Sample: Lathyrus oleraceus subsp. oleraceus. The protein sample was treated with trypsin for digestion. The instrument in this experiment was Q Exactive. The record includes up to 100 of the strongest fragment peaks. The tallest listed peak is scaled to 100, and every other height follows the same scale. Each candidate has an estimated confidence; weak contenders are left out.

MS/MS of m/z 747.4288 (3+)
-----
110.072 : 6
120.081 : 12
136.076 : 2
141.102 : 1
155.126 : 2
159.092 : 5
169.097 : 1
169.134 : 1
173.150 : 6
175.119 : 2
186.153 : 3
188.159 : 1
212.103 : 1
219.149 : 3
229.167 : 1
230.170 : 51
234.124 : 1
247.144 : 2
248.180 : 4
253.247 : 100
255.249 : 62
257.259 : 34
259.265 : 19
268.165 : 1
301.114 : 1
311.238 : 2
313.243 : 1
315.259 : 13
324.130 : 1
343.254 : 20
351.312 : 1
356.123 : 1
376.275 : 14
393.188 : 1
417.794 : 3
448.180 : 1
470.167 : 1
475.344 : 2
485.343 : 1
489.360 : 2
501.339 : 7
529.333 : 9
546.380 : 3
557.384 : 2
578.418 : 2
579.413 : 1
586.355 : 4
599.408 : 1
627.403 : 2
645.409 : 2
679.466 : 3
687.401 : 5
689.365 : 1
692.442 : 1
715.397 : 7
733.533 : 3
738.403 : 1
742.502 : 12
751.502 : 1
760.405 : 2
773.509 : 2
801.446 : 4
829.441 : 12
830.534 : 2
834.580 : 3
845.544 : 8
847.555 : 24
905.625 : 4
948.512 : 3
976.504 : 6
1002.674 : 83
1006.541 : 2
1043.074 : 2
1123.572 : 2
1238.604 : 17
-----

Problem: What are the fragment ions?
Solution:
- y1, 376.275
- y2, 733.533
- y3, 834.580
- y3(2+), 417.794
- y4, 905.625
- y5, 1002.674
- b1, 343.254
- b2, 529.333
- b3, 586.355
- b4, 715.397
- b5, 829.441
- b6, 976.504
- b7, 1123.572
- b8, 1238.604
- a1, 315.259
- a2, 501.339
- a4, 687.401
- a5, 801.446
- a6, 948.512
- GEN internal, 301.114
- GENF internal, 448.180
- PATK(+229.16) internal, 627.403
- imm F, 120.081
- imm W, 159.092
- whole tag, 230.170

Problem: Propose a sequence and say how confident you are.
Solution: (+229.16)-LWGENFFDPATK(+229.16)K(+229.16)
P(correct): 0.99

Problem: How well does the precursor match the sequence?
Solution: Calculation gives m/z 747.4276, hence an error of +1.6 ppm.